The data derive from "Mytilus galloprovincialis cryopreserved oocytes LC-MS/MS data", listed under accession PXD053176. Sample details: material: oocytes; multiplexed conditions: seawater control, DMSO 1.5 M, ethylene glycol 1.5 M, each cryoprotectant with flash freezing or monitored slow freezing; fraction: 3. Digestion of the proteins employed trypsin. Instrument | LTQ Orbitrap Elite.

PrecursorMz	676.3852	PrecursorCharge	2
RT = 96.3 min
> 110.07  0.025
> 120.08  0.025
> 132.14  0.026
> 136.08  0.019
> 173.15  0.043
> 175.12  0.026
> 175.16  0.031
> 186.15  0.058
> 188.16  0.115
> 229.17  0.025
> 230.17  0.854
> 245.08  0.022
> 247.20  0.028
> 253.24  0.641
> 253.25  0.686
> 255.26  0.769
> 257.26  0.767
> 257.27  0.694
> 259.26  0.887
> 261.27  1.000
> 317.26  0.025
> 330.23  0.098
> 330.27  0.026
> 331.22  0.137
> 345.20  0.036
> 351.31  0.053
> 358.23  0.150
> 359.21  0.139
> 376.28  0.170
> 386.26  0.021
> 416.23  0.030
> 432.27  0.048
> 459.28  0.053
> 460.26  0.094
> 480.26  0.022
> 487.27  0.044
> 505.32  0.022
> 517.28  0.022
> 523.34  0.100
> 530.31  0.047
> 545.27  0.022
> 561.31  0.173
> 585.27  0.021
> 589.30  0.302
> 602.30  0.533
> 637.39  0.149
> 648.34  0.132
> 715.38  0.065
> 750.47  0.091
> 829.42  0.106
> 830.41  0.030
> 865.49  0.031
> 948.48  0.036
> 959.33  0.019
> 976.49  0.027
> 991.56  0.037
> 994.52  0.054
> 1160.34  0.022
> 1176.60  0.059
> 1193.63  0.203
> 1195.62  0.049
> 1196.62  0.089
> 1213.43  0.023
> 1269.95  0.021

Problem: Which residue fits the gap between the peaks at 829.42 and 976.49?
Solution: The spacing of 147.07 matches phenylalanine (F), whose residue mass is 147.07.

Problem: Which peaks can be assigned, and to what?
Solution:
m/z 120.08: imm(F)
m/z 230.17: intact tag
m/z 330.23: a1
m/z 358.23: b1
m/z 376.28: y1
m/z 459.28: a2
m/z 487.27: b2
m/z 523.34: y2
m/z 585.27: b3-NH3
m/z 602.30: b3
m/z 637.39: y3
m/z 715.38: b4
m/z 750.47: y4
m/z 829.42: b5
m/z 865.49: y5
m/z 976.49: b6

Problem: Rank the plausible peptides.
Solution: (tmt)-QEDINFK(tmt)
Match probability: 99%

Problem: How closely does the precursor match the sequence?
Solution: Referenced to the computed m/z of 676.3847, the error is +0.7 ppm.

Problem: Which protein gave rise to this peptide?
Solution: Uncharacterized protein (MGAL_10B093466, A0A8B6BXC1), residues 110 to 116.

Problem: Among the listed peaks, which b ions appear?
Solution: b1, b2, b3, b4, b5 and b6.